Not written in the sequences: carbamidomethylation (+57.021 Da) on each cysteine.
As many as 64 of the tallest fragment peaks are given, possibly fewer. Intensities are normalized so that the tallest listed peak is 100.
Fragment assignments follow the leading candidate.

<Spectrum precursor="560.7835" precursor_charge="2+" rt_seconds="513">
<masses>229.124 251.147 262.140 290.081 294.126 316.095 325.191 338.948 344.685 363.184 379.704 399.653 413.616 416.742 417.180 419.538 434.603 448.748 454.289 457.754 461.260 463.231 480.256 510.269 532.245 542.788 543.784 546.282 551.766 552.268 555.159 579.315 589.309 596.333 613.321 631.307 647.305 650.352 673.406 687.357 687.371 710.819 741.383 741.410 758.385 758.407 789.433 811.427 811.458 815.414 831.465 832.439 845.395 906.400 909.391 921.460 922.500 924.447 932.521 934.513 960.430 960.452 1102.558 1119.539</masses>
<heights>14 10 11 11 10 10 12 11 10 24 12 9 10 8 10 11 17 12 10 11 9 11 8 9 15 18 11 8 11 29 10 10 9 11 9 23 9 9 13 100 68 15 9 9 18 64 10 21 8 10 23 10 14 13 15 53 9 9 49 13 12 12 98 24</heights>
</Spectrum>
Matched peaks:
262.140	y2
363.184	y3
687.371	y6
758.407	y7
379.704	y7^2
921.460	y8
758.385	b7
741.383	y7-17
417.180	b4-17
552.268	precursor-17^2
Peptide call: QAYAPVQTDK
Posterior probability: 0.98
Alternatives: n/a
Share of listed intensity explained: 26%
Protein's organism: Caulobacter vibrioides
Cleavage: one end was not made by the enzyme

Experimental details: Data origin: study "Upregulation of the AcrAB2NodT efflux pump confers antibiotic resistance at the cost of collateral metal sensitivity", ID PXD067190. The sample comes from Caulobacter vibrioides. Recorded for this sample: material: whole cells (total protein fraction). The proteins were cleaved with trypsin. Data were collected on timsTOF Pro.